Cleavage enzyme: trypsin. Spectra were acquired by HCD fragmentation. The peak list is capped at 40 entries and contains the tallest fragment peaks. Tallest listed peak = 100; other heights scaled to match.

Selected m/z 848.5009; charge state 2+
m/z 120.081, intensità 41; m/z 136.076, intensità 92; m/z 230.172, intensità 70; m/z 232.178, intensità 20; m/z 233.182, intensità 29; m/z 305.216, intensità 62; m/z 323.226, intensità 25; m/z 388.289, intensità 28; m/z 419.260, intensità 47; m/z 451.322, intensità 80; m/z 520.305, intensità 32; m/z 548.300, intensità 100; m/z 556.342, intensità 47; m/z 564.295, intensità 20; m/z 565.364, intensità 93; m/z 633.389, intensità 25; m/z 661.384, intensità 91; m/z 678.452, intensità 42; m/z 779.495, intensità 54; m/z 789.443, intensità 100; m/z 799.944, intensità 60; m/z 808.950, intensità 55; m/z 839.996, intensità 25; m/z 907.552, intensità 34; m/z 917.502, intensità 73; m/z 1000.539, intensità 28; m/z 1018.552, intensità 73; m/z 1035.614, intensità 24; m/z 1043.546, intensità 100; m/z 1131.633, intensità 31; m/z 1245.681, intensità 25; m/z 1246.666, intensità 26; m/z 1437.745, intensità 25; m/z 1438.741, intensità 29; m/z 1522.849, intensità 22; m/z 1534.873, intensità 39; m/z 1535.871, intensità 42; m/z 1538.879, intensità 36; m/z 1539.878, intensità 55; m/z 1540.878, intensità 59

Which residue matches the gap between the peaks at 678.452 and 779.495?
The separation is 101.043, consistent with threonine (T) at residue mass 101.048.

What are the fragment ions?
y1 +K[TMTpro] at 451.322 | y2 +N at 565.364 | y3 +I at 678.452 | y4 +T at 779.495 | y5 +Q at 907.552 | y6 +Q at 1035.614 | b1 +[TMTpro]-N at 419.260 | b2 +E at 548.300 | b3 +L at 661.384 | b4 +Q at 789.443 | b5 +Q at 917.502 | b6 +T at 1018.552 | b7 +I at 1131.633 | b8 +N at 1245.681 | b6-H2O at 1000.539 | a2 at 520.305 | a3 at 633.389 | p-NH3 2+ at 839.996 | intact tag at 305.216

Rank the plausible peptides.
[TMTpro]-NELQQTINK[TMTpro]
Probability correct: 0.99

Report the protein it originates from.
Kinetochore protein NDC80 homolog (NDC80, O14777), residues 374 to 382.